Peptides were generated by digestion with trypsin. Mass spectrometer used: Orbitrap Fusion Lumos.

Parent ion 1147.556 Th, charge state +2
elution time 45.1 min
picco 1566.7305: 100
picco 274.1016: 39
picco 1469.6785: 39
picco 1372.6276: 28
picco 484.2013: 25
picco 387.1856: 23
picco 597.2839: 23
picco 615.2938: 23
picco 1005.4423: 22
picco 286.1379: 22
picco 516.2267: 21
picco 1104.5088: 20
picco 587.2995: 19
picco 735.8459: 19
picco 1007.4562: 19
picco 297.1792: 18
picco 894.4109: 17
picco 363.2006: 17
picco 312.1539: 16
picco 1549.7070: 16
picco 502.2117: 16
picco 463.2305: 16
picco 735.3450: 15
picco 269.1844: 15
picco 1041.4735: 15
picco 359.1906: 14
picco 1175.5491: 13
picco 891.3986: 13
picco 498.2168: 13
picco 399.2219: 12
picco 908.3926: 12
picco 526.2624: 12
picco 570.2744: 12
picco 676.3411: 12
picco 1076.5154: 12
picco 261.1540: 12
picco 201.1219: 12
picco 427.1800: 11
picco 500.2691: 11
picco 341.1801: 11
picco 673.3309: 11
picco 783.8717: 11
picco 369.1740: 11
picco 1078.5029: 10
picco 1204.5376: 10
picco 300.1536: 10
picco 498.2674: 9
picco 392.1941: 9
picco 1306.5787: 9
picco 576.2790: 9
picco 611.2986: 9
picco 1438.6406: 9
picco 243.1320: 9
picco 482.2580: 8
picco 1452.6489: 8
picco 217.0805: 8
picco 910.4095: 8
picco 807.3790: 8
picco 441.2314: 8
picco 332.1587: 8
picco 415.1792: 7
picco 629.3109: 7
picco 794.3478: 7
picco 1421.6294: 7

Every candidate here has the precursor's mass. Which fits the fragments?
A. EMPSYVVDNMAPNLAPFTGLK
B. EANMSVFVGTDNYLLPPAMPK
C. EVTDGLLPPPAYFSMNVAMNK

Best fit: C

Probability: 99%
Ions assigned:
y(14): 1566.7305
internal TDG: 274.1016
y(13): 1469.6785
y(12): 1372.6276
b(5)-H2O: 484.2013
internal TDGL: 387.1856
b(6)-H2O: 597.2839
b(6): 615.2938
internal DGL: 286.1379
a(6): 587.2995
y(13)²⁺ 13C: 735.8459
y(8): 894.4109
internal PPPA: 363.2006
b(3)-H2O: 312.1539
y(14)-NH3: 1549.7070
b(5): 502.2117
y(4): 463.2305
y(13)²⁺: 735.3450
y(9): 1041.4735
internal DGLL: 399.2219
internal PPPAY: 526.2624
y(6): 676.3411
y(2): 261.1540
a(2): 201.1219
b(4)-H2O: 427.1800
internal PPPAYF: 673.3309
y(14)²⁺: 783.8717
y(10): 1204.5376
y(3): 392.1941
internal PPAYF: 576.2790
y(13)-NH3: 1452.6489
internal TD: 217.0805
y(7): 807.3790
internal PAY: 332.1587